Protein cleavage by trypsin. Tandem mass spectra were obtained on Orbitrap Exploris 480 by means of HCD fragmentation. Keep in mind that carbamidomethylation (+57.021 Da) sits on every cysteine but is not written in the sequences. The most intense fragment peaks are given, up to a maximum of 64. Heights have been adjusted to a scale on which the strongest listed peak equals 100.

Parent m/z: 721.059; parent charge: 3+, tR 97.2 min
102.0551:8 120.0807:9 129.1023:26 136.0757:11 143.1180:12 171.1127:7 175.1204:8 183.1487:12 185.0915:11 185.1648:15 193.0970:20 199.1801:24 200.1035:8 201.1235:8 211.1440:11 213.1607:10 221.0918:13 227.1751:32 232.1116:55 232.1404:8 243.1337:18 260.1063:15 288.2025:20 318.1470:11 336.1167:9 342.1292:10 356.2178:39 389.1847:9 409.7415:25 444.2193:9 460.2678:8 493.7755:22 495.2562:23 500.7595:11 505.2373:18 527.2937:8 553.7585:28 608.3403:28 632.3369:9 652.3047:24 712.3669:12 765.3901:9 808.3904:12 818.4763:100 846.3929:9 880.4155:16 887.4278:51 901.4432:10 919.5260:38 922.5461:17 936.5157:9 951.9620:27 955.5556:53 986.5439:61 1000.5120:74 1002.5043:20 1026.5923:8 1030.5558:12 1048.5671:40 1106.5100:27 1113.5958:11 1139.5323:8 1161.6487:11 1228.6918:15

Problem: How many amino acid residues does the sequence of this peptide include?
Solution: A total of 20 residues.

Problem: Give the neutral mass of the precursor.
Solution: First m/z − 1.00728, then × 3: 2160.155 Da.

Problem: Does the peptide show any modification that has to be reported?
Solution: Yes. The peptide carries the following: oxidation on M3.

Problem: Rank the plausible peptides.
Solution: GLM[Oxidation]AKPSGEIIETPIISNFK
Probability: 99%

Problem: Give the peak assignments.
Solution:
y4+: 495.26
y5+: 608.34
y7+: 818.48
y7++: 409.74
y8+: 919.53
y8++: 460.27
y9+: 1048.57
y10+: 1161.65
b2+: 171.11
b3+: 318.15
b4+: 389.18
b9+: 887.43
b9++: 444.22
b10+: 1000.51
b10++: 500.76
b11+: 1113.60
y1-H2O+: 129.10
y9-H2O+: 1030.56
b10-CH4SO+: 936.52
b14-NH3++: 712.37
a2+: 143.12
internal EII: 356.22
imm. E: 102.06
imm. F: 120.08
Likely interfering peptide: IVTTAPLIGEAISR, 2+, precursor 720.93. Ions: y1+ 175.12, b2+ 213.16, y6+ 632.34, y9+ 955.56, y10+ 1026.59, y12+ 1228.69